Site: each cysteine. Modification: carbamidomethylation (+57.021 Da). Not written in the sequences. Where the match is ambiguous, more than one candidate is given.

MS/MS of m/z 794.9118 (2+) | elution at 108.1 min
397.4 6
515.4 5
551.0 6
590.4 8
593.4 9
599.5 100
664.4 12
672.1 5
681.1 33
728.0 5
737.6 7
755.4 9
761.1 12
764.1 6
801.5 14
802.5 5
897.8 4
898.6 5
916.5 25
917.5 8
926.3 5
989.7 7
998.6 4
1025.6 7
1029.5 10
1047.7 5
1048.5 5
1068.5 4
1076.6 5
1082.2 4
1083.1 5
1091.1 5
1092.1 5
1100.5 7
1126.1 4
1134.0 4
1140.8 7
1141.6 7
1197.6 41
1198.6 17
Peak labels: 593.4 y5+; 664.4 y6+; 801.5 y7+; 916.5 y8+; 1029.5 y9+; 515.4 y9++; 1100.5 y10+; 551.0 y10++; 1197.6 y11+; 599.5 y11++; 681.1 y12++; 737.6 y13++; 898.6 y8-H2O+; 590.4 y11-H2O++; 802.5 y7+ 13C; 917.5 y8+ 13C; 1198.6 y11+ 13C
Ranked matches: {"DLYPALDHAASFIR": "very high"}
Molecular formula: C73H109N19O21; Calculated monoisotopic mass: 1587.8045 Da; Matched intensity: 70%; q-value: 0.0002; Source protein: LanC-like protein 3 homolog (CG2061, Q9Y0Y7); Protein positions: 78-91; Organism: Drosophila melanogaster; Precursor neutral mass: 1587.809 Da; Residues the ladder does not order: A10-R14

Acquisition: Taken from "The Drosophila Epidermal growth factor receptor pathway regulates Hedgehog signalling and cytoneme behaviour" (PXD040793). In terms of species, the sample is from Drosophila melanogaster. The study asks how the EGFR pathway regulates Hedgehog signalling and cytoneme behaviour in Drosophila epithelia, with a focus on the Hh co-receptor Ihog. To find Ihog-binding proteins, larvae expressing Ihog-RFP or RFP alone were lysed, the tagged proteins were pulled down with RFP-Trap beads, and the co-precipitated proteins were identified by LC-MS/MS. Recorded for this sample: material: whole larvae; genotype: act-Gal4, Gal80ts > UAS-Ihog-RFP; treatment: RFP-Trap pull-down of Ihog-RFP; time: 18 h transgene expression; extract: RFP-Trap immunoprecipitate. Digestion: trypsin. Instrument and fragmentation method: LTQ Orbitrap Velos, CID. Fragment masses are of low resolution, good to about 0.5 m/z.